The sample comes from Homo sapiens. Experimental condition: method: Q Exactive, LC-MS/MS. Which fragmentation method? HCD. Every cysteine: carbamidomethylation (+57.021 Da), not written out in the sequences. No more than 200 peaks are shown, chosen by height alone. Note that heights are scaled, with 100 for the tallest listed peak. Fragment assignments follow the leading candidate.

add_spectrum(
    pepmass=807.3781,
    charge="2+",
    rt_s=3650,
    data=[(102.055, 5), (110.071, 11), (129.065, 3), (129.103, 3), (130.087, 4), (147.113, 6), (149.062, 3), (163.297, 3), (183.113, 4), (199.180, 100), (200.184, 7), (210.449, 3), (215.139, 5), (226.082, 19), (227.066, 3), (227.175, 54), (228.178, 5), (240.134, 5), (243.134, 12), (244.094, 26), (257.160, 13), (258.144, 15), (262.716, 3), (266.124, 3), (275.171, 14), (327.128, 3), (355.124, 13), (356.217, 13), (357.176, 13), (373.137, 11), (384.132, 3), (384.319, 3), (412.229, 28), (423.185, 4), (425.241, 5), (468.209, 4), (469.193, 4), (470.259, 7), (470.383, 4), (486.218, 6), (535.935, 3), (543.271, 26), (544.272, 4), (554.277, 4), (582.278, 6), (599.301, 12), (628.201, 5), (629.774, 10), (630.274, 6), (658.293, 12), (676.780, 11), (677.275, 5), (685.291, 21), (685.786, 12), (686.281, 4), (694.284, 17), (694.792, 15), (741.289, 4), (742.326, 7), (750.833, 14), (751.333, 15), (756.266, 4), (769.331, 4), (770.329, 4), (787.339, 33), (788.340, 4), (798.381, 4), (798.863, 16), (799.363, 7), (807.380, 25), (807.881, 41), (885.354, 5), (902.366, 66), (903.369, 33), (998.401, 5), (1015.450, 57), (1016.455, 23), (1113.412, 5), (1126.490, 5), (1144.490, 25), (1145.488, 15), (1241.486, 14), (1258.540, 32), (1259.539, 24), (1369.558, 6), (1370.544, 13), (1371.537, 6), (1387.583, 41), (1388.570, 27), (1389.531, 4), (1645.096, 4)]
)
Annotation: y1 +K = 147.113 | y2 +Q = 275.171 | y3 +H = 412.229 | y4 +M = 543.271 | y5 +D = 658.293 | y6 +E = 787.339 | y7 +D = 902.366 | y8 +L = 1015.450 | y9 +E = 1144.490 | y10 +N = 1258.540 | y10++ = 629.774 | y11 +E = 1387.583 | y11++ = 694.284 | y12++ +L = 750.833 | b2 +LL = 227.175 | b3 +E = 356.217 | b4 +N = 470.259 | b5 +E = 599.301 | y1-H2O = 129.103 | y1-NH3 = 130.087 | y2-H2O = 257.160 | y2-NH3 = 258.144 | y6-H2O = 769.331 | y9-H2O = 1126.490 | y11-H2O = 1369.558 | y11-NH3 = 1370.544 | y11-H2O++ = 685.291 | y12-NH3++ = 742.326 | b5-NH3 = 582.278 | a2 = 199.180 | prec-H2O++ = 798.381 | prec-NH3++ = 798.863 | prec++ = 807.380 | int LE-CO = 215.139 | int EN-H2O = 226.082 | int LE = 243.134 | int EN = 244.094 | int HQ = 266.124 | int ENE-H2O = 355.124 | int LEN = 357.176 | int ENE = 373.137 | int DMH = 384.132 | int LENE = 486.218 | imm. E = 102.055 | imm. H = 110.071 | a2 13C = 200.184 | b2 13C = 228.178 | y4 13C = 544.272 | y10++ 13C = 630.274 | y11-H2O++ 13C = 685.786 | y11++ 13C = 694.792 | y12++ 13C = 751.333 | y6-H2O 13C = 770.329 | y6 13C = 788.340 | prec-NH3++ 13C = 799.363 | prec++ 13C = 807.881 | y7 13C = 903.369 | y8 13C = 1016.455 | y9 13C = 1145.488 | y10 13C = 1259.539 | y11-NH3 13C = 1371.537
Rank 1: LLENELDEDMHQK (firm, 99%)
Chemical formula: C67H108N18O26S | Monoisotopic mass: 1612.7403 Da | Precursor mass error: +0.8 ppm | Backbone bonds with an ion: 12 of 12 | Protein match: Phenazine biosynthesis-like domain-containing protein (PBLD, P30039) | Precursor neutral mass: 1612.742 Da | Residues the ladder does not order: none